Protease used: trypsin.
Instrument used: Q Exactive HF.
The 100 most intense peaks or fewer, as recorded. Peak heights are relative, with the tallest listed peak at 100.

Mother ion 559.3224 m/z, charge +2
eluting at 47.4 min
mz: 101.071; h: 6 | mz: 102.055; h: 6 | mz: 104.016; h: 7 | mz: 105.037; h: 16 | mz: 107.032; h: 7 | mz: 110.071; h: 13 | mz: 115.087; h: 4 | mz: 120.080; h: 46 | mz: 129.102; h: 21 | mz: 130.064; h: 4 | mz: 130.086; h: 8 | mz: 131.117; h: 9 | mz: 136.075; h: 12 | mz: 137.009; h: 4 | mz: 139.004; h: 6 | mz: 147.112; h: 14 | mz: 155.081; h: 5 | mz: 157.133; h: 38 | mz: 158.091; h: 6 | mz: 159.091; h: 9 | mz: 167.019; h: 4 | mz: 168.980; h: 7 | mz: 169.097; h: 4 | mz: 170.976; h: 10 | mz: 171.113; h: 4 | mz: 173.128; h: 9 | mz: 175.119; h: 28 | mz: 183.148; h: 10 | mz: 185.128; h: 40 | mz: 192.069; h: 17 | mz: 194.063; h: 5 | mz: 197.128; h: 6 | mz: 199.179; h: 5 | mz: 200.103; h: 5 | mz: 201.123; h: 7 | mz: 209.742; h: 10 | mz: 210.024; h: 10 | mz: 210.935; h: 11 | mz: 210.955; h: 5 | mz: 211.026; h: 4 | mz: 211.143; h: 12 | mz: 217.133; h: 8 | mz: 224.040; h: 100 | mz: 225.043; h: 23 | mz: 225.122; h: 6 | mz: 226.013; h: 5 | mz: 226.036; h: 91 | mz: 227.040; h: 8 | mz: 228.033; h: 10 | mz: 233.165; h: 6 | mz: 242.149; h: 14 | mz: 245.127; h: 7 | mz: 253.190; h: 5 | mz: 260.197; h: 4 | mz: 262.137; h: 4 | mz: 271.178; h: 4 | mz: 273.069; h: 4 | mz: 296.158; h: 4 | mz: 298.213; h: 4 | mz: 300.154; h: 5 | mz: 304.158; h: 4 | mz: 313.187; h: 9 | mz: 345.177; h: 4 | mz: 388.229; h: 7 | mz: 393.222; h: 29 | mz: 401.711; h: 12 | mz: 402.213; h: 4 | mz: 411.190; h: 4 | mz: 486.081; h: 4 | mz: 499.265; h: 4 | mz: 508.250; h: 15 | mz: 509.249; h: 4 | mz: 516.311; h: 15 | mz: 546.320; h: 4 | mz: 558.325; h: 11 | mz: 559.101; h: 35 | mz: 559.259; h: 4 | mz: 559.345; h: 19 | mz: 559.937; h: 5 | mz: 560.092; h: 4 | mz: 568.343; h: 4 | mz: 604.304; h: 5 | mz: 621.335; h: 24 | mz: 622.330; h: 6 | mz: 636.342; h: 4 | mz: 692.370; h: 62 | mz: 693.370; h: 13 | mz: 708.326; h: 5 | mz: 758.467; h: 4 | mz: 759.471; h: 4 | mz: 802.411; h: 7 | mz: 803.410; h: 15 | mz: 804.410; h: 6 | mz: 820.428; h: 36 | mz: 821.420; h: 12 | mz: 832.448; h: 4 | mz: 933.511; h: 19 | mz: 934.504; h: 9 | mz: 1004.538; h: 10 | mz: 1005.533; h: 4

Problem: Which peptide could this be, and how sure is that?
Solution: LALQALDFAR
Chance of being right: 0.99

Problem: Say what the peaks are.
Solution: 175.119 is y1, 393.222 is y3, 508.250 is y4, 621.335 is y5, 692.370 is y6, 820.428 is y7, 933.511 is y8, 1004.538 is y9, 185.128 is b2, 298.213 is b3, 158.091 is y1-NH3, 604.304 is y5-NH3, 802.411 is y7-H2O, 803.410 is y7-NH3, 401.711 is y7-H2O^2, 157.133 is a2, 300.154 is ALD internal, 313.187 is ALQ internal, 101.071 is Q immonium, 120.080 is F immonium, 402.213 is y7-H2O^2 13C, 509.249 is y4 13C, 693.370 is y6 13C, 804.410 is y7-NH3 13C, 1005.533 is y9 13C

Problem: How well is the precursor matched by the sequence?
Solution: The error is +1.0 ppm, given a calculated m/z of 559.3218.